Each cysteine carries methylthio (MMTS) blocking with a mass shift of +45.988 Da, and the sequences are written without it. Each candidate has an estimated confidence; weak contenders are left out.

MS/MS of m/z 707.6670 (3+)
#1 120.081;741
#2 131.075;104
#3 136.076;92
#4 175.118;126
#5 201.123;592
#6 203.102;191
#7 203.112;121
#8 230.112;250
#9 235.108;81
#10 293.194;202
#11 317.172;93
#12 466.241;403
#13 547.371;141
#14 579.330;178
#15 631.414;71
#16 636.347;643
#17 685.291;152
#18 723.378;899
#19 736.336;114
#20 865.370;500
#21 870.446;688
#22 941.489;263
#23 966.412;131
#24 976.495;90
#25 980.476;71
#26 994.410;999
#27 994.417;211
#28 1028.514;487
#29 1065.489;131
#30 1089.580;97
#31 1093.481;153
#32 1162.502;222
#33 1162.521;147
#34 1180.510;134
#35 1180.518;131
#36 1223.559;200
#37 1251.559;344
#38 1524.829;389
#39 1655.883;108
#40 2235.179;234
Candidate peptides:
  CGYRPIEEVSAFSGIGSFR (confidence 99%)
Modified residues: only the fixed ones | Elemental formula: C93H141N25O28S2 | Bond coverage: 11 of 18 | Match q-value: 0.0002 | Source protein: Ovochymase-2-like (OVCH2, A0AAD8DHS7) | Position in protein: 62-80 | Observed mass: 2119.979 Da | Order not shown by the fragments: C1-I6, G16-F18
Marked peaks: 994.41 -> b8 | 723.38 -> y7 | 120.08 -> imm(F) | 870.45 -> y8 | 636.35 -> y6 | 865.37 -> b7 | 1028.51 -> y10 | 466.24 -> y4 | 1251.56 -> b11 | 941.49 -> y9 | 1162.50 -> b10-H2O | 1223.56 -> a11 | 579.33 -> y5 | 1093.48 -> b9 | 1180.51 -> b10 | 966.41 -> a8 | 1065.49 -> a9 | 175.12 -> y1 | 736.34 -> b6 | 136.08 -> imm(Y) | 235.11 -> FS internal

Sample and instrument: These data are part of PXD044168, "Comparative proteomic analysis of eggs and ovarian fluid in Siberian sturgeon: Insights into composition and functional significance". organism=Acipenser baerii. The proteins were cleaved with trypsin. Acquisition instrument: Orbitrap Exploris 480.